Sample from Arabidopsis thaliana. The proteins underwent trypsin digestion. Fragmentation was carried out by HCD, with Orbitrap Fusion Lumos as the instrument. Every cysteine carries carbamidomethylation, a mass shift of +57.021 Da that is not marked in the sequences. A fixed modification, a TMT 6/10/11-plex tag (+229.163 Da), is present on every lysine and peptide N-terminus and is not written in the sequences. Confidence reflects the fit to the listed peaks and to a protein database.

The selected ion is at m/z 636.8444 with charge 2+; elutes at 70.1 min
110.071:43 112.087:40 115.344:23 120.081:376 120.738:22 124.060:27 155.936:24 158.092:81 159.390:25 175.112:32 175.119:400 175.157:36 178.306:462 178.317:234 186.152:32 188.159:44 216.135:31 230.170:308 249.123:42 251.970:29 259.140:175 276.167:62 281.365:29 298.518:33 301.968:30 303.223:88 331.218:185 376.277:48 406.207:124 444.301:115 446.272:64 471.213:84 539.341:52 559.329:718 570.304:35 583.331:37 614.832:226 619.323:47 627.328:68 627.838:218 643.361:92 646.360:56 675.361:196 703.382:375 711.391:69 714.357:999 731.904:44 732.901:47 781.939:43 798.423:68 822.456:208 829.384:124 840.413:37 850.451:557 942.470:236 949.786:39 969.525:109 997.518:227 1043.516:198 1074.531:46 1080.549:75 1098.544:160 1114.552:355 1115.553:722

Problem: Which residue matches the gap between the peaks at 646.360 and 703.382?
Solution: The residue mass of glycine (G) is 57.021, which matches the gap of 57.022.

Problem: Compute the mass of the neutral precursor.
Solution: 1271.674 Da, calculated as (m/z − 1.00728) × 2.

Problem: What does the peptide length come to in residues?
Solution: A total of 9 residues.

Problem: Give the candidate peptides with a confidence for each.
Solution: TLDSGFFTR
Certainty: 0.99

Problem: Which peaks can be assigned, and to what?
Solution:
112.087,R-17 immonium
120.081,F immonium
158.092,y(1)-17
175.119,y(1)
230.170,tag ion
249.123,internal-FT
259.140,y(2)-17
276.167,y(2)
303.223,a(1)
331.218,b(1)
406.207,y(3)-17
444.301,b(2)
559.329,b(3)
570.304,y(4)
627.328,y(5)
627.838,p-18(2+)
646.360,b(4)
703.382,b(5)
714.357,y(6)
822.456,a(6)
829.384,y(7)
850.451,b(6)
942.470,y(8)
969.525,a(7)
997.518,b(7)
1080.549,b(8)-18

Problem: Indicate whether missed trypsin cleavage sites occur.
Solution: None were missed.

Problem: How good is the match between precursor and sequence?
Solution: The calculated m/z comes out at 636.8429, for an error of +2.3 ppm.